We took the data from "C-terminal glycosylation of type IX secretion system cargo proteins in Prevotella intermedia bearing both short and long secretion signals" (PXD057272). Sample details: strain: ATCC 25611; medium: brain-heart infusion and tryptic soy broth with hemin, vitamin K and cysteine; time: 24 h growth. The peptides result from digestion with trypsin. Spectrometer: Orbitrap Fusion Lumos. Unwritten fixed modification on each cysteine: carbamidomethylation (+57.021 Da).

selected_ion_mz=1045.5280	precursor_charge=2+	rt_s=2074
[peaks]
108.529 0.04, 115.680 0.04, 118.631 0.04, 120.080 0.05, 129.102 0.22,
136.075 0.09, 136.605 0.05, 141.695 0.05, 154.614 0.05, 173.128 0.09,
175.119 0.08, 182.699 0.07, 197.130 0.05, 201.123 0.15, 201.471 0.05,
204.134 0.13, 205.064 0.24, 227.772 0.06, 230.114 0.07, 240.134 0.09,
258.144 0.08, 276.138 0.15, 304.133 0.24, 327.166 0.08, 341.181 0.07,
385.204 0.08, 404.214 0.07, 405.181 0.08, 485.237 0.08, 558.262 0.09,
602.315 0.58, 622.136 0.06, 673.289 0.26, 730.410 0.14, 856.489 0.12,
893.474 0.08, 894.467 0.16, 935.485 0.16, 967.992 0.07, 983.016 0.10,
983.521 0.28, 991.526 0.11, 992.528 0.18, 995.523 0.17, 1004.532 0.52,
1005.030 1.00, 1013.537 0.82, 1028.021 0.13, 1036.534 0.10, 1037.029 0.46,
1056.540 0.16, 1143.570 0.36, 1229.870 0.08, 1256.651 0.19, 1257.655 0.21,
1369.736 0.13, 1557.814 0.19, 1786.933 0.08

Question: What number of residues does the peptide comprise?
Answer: 18 amino acid residues.

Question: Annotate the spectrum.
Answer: 129.10 -> y_1-H2O | 136.08 -> immonium Y | 205.06 -> b_2 | 240.13 -> b_3-CH4SO | 258.14 -> y_2-H2O | 276.14 -> a_3 | 304.13 -> b_3 | 327.17 -> internal PTQ | 341.18 -> b_4-CH4SO | 404.21 -> y_3 | 405.18 -> b_4 | 602.32 -> y_5 | 730.41 -> y_6 | 893.47 -> y_7 | 1056.54 -> y_8 | 1143.57 -> y_9 | 1256.65 -> y_10 | 1257.66 -> y_10 iso1 | 1369.74 -> y_11 | 1557.81 -> y_13 | 1786.93 -> y_15

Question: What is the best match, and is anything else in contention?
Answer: M[Oxidation]GVTQSTILSYYKPTQEK
Posterior probability: 99%

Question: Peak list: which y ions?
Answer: y3, y5, y6, y7, y8, y9, y10, y11, y13 and y15.

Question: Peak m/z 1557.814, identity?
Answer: m/z 1557.814 is labelled y_13, which refers to the last 13 residues (STILSYYKPTQEK), charge 1+.